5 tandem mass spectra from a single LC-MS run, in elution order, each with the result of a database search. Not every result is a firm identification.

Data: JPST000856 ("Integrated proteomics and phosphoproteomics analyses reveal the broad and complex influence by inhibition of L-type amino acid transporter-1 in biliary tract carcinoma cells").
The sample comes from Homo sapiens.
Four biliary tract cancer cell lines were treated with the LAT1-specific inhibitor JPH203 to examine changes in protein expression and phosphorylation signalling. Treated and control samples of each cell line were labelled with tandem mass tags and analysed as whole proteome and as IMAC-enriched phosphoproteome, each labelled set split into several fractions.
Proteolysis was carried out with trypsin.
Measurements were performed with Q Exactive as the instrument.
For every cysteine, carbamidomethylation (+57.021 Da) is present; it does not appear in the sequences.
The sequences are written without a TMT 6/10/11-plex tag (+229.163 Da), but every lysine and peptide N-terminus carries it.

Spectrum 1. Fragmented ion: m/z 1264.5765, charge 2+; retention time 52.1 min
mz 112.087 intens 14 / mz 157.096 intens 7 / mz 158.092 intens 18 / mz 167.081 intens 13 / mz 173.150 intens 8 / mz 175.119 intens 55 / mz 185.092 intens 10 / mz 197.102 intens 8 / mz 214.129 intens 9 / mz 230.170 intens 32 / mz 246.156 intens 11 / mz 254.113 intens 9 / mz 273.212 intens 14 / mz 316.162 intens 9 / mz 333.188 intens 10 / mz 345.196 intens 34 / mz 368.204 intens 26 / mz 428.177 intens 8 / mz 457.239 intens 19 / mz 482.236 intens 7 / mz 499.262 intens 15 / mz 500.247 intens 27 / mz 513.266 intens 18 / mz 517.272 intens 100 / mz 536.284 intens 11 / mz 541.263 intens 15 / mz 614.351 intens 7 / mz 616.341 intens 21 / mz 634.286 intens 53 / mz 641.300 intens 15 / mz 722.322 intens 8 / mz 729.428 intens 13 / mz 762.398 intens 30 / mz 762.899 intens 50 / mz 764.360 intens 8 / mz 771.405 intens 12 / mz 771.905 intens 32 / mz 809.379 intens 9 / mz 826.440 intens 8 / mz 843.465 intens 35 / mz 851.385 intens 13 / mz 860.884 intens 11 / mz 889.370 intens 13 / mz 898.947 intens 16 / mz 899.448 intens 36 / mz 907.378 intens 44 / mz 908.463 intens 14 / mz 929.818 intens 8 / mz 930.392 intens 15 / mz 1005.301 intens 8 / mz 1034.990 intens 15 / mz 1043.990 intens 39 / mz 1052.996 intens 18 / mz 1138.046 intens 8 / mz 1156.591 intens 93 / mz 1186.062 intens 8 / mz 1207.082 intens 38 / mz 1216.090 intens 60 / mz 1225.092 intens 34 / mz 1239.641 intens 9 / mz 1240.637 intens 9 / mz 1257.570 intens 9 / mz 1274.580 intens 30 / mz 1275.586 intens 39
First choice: DSSDSADGRAT[+79.9663]PSENLVPSSAR
Assignment confidence: 0.98
Modifications: phosphorylation on T11
Calculated monoisotopic mass: 2527.1391 Da
Intensity explained: 62%
Precursor neutral mass: 2527.138 Da
Order taken from the database: S2-D4, S5-D7, G8-T11, P12-E14, P18-S19
Identified fragments:
mz 112.087 intens 14 [immonium R-NH3] / mz 157.096 intens 7 [internal PS-CO] / mz 158.092 intens 18 [y1-NH3] / mz 167.081 intens 13 [internal PS-H2O] / mz 173.150 intens 8 [none] / mz 175.119 intens 55 [y1] / mz 185.092 intens 10 [internal PS] / mz 197.102 intens 8 [none] / mz 214.129 intens 9 [internal GR] / mz 230.170 intens 32 [cleaved tag] / mz 246.156 intens 11 [y2] / mz 254.113 intens 9 [none] / mz 273.212 intens 14 [none] / mz 316.162 intens 9 [y3-NH3] / mz 333.188 intens 10 [y3] / mz 345.196 intens 34 [b1] / mz 368.204 intens 26 [none] / mz 428.177 intens 8 [internal PSEN] / mz 457.239 intens 19 [none] / mz 482.236 intens 7 [none] / mz 499.262 intens 15 [y5-H2O] / mz 500.247 intens 27 [y5-NH3] / mz 513.266 intens 18 [none] / mz 517.272 intens 100 [y5] / mz 536.284 intens 11 [none] / mz 541.263 intens 15 [internal PSENL] / mz 614.351 intens 7 [none] / mz 616.341 intens 21 [y6] / mz 634.286 intens 53 [b4] / mz 641.300 intens 15 [none] / mz 722.322 intens 8 [none] / mz 729.428 intens 13 [y7] / mz 762.398 intens 30 [y15-H3PO4^2] / mz 762.899 intens 50 [y15-H3PO4^2 isotope] / mz 764.360 intens 8 [none] / mz 771.405 intens 12 [none] / mz 771.905 intens 32 [none] / mz 809.379 intens 9 [none] / mz 826.440 intens 8 [y8-NH3] / mz 843.465 intens 35 [y8] / mz 851.385 intens 13 [b15-H3PO4^2] / mz 860.884 intens 11 [none] / mz 889.370 intens 13 [b7-H2O] / mz 898.947 intens 16 [y18-H3PO4^2] / mz 899.448 intens 36 [none] / mz 907.378 intens 44 [b7] / mz 908.463 intens 14 [none] / mz 929.818 intens 8 [none] / mz 930.392 intens 15 [none] / mz 1005.301 intens 8 [none] / mz 1034.990 intens 15 [none] / mz 1043.990 intens 39 [none] / mz 1052.996 intens 18 [none] / mz 1138.046 intens 8 [none] / mz 1156.591 intens 93 [y11] / mz 1186.062 intens 8 [none] / mz 1207.082 intens 38 [none] / mz 1216.090 intens 60 [none] / mz 1225.092 intens 34 [none] / mz 1239.641 intens 9 [y12-H3PO4] / mz 1240.637 intens 9 [y12-H3PO4 isotope] / mz 1257.570 intens 9 [none] / mz 1274.580 intens 30 [b11-H3PO4] / mz 1275.586 intens 39 [b11-H3PO4 isotope]

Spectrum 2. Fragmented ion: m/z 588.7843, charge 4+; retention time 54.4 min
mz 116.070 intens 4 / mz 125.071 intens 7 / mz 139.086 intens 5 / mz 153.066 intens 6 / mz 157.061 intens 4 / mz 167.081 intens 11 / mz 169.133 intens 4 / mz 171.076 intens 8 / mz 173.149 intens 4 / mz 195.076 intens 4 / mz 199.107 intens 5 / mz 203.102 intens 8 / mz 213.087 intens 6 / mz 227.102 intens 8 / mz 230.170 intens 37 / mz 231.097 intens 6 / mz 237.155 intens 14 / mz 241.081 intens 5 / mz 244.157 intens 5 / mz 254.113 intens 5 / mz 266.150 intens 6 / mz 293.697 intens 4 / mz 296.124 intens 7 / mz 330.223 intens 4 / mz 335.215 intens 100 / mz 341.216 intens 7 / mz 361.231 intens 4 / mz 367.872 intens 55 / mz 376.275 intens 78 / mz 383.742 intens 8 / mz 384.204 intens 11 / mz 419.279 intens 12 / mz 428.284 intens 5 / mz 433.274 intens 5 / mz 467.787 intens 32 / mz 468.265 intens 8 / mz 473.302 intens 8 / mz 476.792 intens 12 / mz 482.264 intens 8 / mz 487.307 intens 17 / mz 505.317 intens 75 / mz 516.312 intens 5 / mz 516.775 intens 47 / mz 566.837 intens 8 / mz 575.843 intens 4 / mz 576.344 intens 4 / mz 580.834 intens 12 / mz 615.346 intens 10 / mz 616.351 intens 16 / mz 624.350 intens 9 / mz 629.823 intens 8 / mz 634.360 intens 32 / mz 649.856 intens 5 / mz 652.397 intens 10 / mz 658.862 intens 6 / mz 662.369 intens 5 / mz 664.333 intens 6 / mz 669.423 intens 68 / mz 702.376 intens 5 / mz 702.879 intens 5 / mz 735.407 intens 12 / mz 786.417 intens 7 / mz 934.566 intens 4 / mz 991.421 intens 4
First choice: SRLT[+79.9663]PVS[+79.9663]PESSSTEEK
Assignment confidence: 0.95
Modifications: phosphorylation on T4 and phosphorylation on S7
Calculated monoisotopic mass: 2351.1064 Da
Intensity explained: 64%
Precursor neutral mass: 2351.108 Da
Order taken from the database: S1-R2, P5-V6, S7-S12
Identified fragments:
mz 116.070 intens 4 [none] / mz 125.071 intens 7 [none] / mz 139.086 intens 5 [none] / mz 153.066 intens 6 [none] / mz 157.061 intens 4 [none] / mz 167.081 intens 11 [none] / mz 169.133 intens 4 [none] / mz 171.076 intens 8 [none] / mz 173.149 intens 4 [none] / mz 195.076 intens 4 [none] / mz 199.107 intens 5 [internal PE-CO] / mz 203.102 intens 8 [internal TE-CO] / mz 213.087 intens 6 [internal TE-H2O] / mz 227.102 intens 8 [internal PE] / mz 230.170 intens 37 [cleaved tag] / mz 231.097 intens 6 [internal TE] / mz 237.155 intens 14 [b2^2] / mz 241.081 intens 5 [none] / mz 244.157 intens 5 [y2-H2O^2] / mz 254.113 intens 5 [none] / mz 266.150 intens 6 [none] / mz 293.697 intens 4 [b3^2] / mz 296.124 intens 7 [none] / mz 330.223 intens 4 [none] / mz 335.215 intens 100 [b4-H3PO4^2] / mz 341.216 intens 7 [none] / mz 361.231 intens 4 [none] / mz 367.872 intens 55 [none] / mz 376.275 intens 78 [y1] / mz 383.742 intens 8 [b5-H3PO4^2] / mz 384.204 intens 11 [b4^2] / mz 419.279 intens 12 [none] / mz 428.284 intens 5 [none] / mz 433.274 intens 5 [b6-H3PO4^2] / mz 467.787 intens 32 [none] / mz 468.265 intens 8 [none] / mz 473.302 intens 8 [b2] / mz 476.792 intens 12 [none] / mz 482.264 intens 8 [b6^2] / mz 487.307 intens 17 [y2-H2O] / mz 505.317 intens 75 [y2] / mz 516.312 intens 5 [none] / mz 516.775 intens 47 [b7-H3PO4^2] / mz 566.837 intens 8 [none] / mz 575.843 intens 4 [none] / mz 576.344 intens 4 [none] / mz 580.834 intens 12 [none] / mz 615.346 intens 10 [none] / mz 616.351 intens 16 [y3-H2O] / mz 624.350 intens 9 [none] / mz 629.823 intens 8 [b9-H3PO4^2] / mz 634.360 intens 32 [y3] / mz 649.856 intens 5 [none] / mz 652.397 intens 10 [none] / mz 658.862 intens 6 [none] / mz 662.369 intens 5 [none] / mz 664.333 intens 6 [none] / mz 669.423 intens 68 [b4-H3PO4] / mz 702.376 intens 5 [none] / mz 702.879 intens 5 [none] / mz 735.407 intens 12 [y4] / mz 786.417 intens 7 [none] / mz 934.566 intens 4 [none] / mz 991.421 intens 4 [none]

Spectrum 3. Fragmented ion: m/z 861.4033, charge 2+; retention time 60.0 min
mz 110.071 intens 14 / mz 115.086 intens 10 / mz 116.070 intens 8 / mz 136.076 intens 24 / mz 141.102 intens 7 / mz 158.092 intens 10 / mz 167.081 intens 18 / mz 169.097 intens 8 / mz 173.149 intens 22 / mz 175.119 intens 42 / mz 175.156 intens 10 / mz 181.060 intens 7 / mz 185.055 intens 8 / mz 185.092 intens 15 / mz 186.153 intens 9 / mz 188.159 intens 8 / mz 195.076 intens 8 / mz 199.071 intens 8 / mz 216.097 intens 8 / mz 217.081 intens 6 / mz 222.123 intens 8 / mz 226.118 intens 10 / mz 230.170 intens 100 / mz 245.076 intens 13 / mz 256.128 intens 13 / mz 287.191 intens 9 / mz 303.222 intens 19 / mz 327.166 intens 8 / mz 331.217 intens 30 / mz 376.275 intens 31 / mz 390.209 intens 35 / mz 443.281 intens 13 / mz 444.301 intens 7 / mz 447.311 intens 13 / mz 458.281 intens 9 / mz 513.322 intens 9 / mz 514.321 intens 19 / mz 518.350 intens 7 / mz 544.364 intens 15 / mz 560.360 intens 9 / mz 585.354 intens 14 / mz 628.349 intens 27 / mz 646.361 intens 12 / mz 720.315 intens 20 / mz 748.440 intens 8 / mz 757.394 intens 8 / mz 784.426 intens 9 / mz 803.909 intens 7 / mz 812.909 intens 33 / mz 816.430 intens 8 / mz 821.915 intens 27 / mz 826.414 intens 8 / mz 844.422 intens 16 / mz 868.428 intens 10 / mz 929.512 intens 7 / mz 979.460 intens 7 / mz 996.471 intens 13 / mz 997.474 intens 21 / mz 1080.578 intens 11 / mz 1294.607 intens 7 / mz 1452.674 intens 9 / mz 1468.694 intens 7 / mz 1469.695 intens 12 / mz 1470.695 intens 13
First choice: TLS[+79.9663]DESIYNSQR
Assignment confidence: 0.95
Modifications: phosphorylation on S3
Calculated monoisotopic mass: 1720.7872 Da
Intensity explained: 36%
Precursor neutral mass: 1720.792 Da
Order taken from the database: S3-D4, E5-N9, S10-Q11
Identified fragments:
mz 110.071 intens 14 [none] / mz 115.086 intens 10 [none] / mz 116.070 intens 8 [none] / mz 136.076 intens 24 [immonium Y] / mz 141.102 intens 7 [none] / mz 158.092 intens 10 [y1-NH3] / mz 167.081 intens 18 [none] / mz 169.097 intens 8 [none] / mz 173.149 intens 22 [none] / mz 175.119 intens 42 [y1] / mz 175.156 intens 10 [none] / mz 181.060 intens 7 [none] / mz 185.055 intens 8 [none] / mz 185.092 intens 15 [none] / mz 186.153 intens 9 [none] / mz 188.159 intens 8 [none] / mz 195.076 intens 8 [none] / mz 199.071 intens 8 [none] / mz 216.097 intens 8 [none] / mz 217.081 intens 6 [none] / mz 222.123 intens 8 [none] / mz 226.118 intens 10 [none] / mz 230.170 intens 100 [cleaved tag] / mz 245.076 intens 13 [none] / mz 256.128 intens 13 [none] / mz 287.191 intens 9 [none] / mz 303.222 intens 19 [a1] / mz 327.166 intens 8 [none] / mz 331.217 intens 30 [b1] / mz 376.275 intens 31 [none] / mz 390.209 intens 35 [y3] / mz 443.281 intens 13 [none] / mz 444.301 intens 7 [b2] / mz 447.311 intens 13 [none] / mz 458.281 intens 9 [none] / mz 513.322 intens 9 [b3-H3PO4] / mz 514.321 intens 19 [none] / mz 518.350 intens 7 [none] / mz 544.364 intens 15 [none] / mz 560.360 intens 9 [none] / mz 585.354 intens 14 [none] / mz 628.349 intens 27 [b4-H3PO4] / mz 646.361 intens 12 [none] / mz 720.315 intens 20 [none] / mz 748.440 intens 8 [none] / mz 757.394 intens 8 [b5-H3PO4] / mz 784.426 intens 9 [none] / mz 803.909 intens 7 [none] / mz 812.909 intens 33 [none] / mz 816.430 intens 8 [none] / mz 821.915 intens 27 [none] / mz 826.414 intens 8 [none] / mz 844.422 intens 16 [b6-H3PO4] / mz 868.428 intens 10 [none] / mz 929.512 intens 7 [none] / mz 979.460 intens 7 [none] / mz 996.471 intens 13 [y8] / mz 997.474 intens 21 [none] / mz 1080.578 intens 11 [none] / mz 1294.607 intens 7 [none] / mz 1452.674 intens 9 [none] / mz 1468.694 intens 7 [none] / mz 1469.695 intens 12 [none] / mz 1470.695 intens 13 [none]

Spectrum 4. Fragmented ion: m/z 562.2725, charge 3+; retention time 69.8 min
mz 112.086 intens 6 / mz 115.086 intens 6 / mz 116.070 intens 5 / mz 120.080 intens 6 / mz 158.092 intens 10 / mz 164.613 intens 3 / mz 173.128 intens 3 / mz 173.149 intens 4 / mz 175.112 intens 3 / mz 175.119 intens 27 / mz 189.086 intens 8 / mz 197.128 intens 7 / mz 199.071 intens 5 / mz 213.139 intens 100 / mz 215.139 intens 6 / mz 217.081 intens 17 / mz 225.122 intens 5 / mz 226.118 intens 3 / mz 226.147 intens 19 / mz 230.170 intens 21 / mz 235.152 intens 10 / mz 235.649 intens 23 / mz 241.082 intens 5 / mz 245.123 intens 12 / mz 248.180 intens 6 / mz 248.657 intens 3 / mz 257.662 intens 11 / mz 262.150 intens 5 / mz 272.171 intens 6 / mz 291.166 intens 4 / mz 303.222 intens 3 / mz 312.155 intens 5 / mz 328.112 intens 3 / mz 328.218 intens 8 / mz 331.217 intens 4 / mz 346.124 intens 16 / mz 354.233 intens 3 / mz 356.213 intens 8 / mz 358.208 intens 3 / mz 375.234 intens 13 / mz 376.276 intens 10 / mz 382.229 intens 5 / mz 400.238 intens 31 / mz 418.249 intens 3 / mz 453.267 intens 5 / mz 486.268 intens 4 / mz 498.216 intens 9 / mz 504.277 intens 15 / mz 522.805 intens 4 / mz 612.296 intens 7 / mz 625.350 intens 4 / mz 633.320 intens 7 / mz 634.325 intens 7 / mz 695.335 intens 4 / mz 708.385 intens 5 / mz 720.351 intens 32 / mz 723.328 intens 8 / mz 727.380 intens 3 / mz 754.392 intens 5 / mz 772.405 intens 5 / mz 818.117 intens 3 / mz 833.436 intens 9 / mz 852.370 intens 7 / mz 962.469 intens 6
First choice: TS[+79.9663]PQELSEELSR
Assignment confidence: 0.99
Modifications: phosphorylation on S2
Calculated monoisotopic mass: 1683.7920 Da
Intensity explained: 43%
Precursor neutral mass: 1683.796 Da
Order taken from the database: P3-Q4
Identified fragments:
mz 112.086 intens 6 [immonium R-NH3] / mz 115.086 intens 6 [none] / mz 116.070 intens 5 [none] / mz 120.080 intens 6 [none] / mz 158.092 intens 10 [y1-NH3] / mz 164.613 intens 3 [none] / mz 173.128 intens 3 [none] / mz 173.149 intens 4 [none] / mz 175.112 intens 3 [none] / mz 175.119 intens 27 [y1] / mz 189.086 intens 8 [none] / mz 197.128 intens 7 [none] / mz 199.071 intens 5 [none] / mz 213.139 intens 100 [none] / mz 215.139 intens 6 [none] / mz 217.081 intens 17 [none] / mz 225.122 intens 5 [none] / mz 226.118 intens 3 [none] / mz 226.147 intens 19 [none] / mz 230.170 intens 21 [cleaved tag] / mz 235.152 intens 10 [none] / mz 235.649 intens 23 [none] / mz 241.082 intens 5 [none] / mz 245.123 intens 12 [y2-NH3] / mz 248.180 intens 6 [none] / mz 248.657 intens 3 [none] / mz 257.662 intens 11 [none] / mz 262.150 intens 5 [y2] / mz 272.171 intens 6 [none] / mz 291.166 intens 4 [none] / mz 303.222 intens 3 [a1] / mz 312.155 intens 5 [none] / mz 328.112 intens 3 [internal SEE-H2O] / mz 328.218 intens 8 [none] / mz 331.217 intens 4 [b1] / mz 346.124 intens 16 [internal SEE] / mz 354.233 intens 3 [none] / mz 356.213 intens 8 [none] / mz 358.208 intens 3 [y3-NH3] / mz 375.234 intens 13 [y3] / mz 376.276 intens 10 [none] / mz 382.229 intens 5 [none] / mz 400.238 intens 31 [b2-H3PO4] / mz 418.249 intens 3 [none] / mz 453.267 intens 5 [none] / mz 486.268 intens 4 [y4-H2O] / mz 498.216 intens 9 [b2] / mz 504.277 intens 15 [y4] / mz 522.805 intens 4 [none] / mz 612.296 intens 7 [none] / mz 625.350 intens 4 [b4-H3PO4] / mz 633.320 intens 7 [y5] / mz 634.325 intens 7 [none] / mz 695.335 intens 4 [a4] / mz 708.385 intens 5 [none] / mz 720.351 intens 32 [y6] / mz 723.328 intens 8 [b4] / mz 727.380 intens 3 [none] / mz 754.392 intens 5 [b5-H3PO4] / mz 772.405 intens 5 [none] / mz 818.117 intens 3 [none] / mz 833.436 intens 9 [y7] / mz 852.370 intens 7 [b5] / mz 962.469 intens 6 [y8]

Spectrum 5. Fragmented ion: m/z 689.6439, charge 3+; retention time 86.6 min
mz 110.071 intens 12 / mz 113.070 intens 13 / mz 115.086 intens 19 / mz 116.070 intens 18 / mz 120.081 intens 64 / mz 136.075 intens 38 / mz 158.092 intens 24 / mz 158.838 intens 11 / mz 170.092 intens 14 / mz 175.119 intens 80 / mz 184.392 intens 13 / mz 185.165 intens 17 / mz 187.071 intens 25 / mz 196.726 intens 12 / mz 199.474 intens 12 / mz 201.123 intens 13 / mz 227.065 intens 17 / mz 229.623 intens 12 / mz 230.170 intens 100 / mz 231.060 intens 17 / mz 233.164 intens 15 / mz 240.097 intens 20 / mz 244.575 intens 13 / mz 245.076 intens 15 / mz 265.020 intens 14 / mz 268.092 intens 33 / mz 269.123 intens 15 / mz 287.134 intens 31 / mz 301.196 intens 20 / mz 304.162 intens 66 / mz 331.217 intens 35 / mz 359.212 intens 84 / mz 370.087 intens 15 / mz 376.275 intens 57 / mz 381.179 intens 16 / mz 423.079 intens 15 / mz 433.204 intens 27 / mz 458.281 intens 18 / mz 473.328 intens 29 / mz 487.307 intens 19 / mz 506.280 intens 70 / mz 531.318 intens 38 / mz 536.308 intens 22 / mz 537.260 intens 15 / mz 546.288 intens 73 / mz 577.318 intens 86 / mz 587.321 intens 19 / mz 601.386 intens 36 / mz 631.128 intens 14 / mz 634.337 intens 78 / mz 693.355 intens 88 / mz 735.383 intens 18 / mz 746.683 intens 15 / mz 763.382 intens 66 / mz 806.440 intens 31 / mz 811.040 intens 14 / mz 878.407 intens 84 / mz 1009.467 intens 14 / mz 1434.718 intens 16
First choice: EFAGEDTS[+79.9663]DLFLEER
Assignment confidence: 0.75
Alternative assignments: EFAGEDT[+79.9663]SDLFLEER 0.20
Localization is not certain.
Precursor neutral mass: 2065.910 Da
Identified fragments (best match):
mz 110.071 intens 12 [none] / mz 113.070 intens 13 [none] / mz 115.086 intens 19 [none] / mz 116.070 intens 18 [none] / mz 120.081 intens 64 [immonium F] / mz 136.075 intens 38 [none] / mz 158.092 intens 24 [y1-NH3] / mz 158.838 intens 11 [none] / mz 170.092 intens 14 [none] / mz 175.119 intens 80 [y1] / mz 184.392 intens 13 [none] / mz 185.165 intens 17 [none] / mz 187.071 intens 25 [internal GE] / mz 196.726 intens 12 [none] / mz 199.474 intens 12 [none] / mz 201.123 intens 13 [none] / mz 227.065 intens 17 [internal ED-H2O] / mz 229.623 intens 12 [none] / mz 230.170 intens 100 [cleaved tag] / mz 231.060 intens 17 [none] / mz 233.164 intens 15 [none] / mz 240.097 intens 20 [none] / mz 244.575 intens 13 [none] / mz 245.076 intens 15 [internal ED] / mz 265.020 intens 14 [none] / mz 268.092 intens 33 [none] / mz 269.123 intens 15 [none] / mz 287.134 intens 31 [y2-NH3] / mz 301.196 intens 20 [none] / mz 304.162 intens 66 [y2] / mz 331.217 intens 35 [a1] / mz 359.212 intens 84 [b1] / mz 370.087 intens 15 [none] / mz 376.275 intens 57 [none] / mz 381.179 intens 16 [none] / mz 423.079 intens 15 [none] / mz 433.204 intens 27 [y3] / mz 458.281 intens 18 [none] / mz 473.328 intens 29 [none] / mz 487.307 intens 19 [none] / mz 506.280 intens 70 [b2] / mz 531.318 intens 38 [none] / mz 536.308 intens 22 [none] / mz 537.260 intens 15 [none] / mz 546.288 intens 73 [y4] / mz 577.318 intens 86 [b3] / mz 587.321 intens 19 [none] / mz 601.386 intens 36 [none] / mz 631.128 intens 14 [none] / mz 634.337 intens 78 [b4] / mz 693.355 intens 88 [y5] / mz 735.383 intens 18 [a5] / mz 746.683 intens 15 [none] / mz 763.382 intens 66 [b5] / mz 806.440 intens 31 [y6] / mz 811.040 intens 14 [none] / mz 878.407 intens 84 [b6] / mz 1009.467 intens 14 [none] / mz 1434.718 intens 16 [none]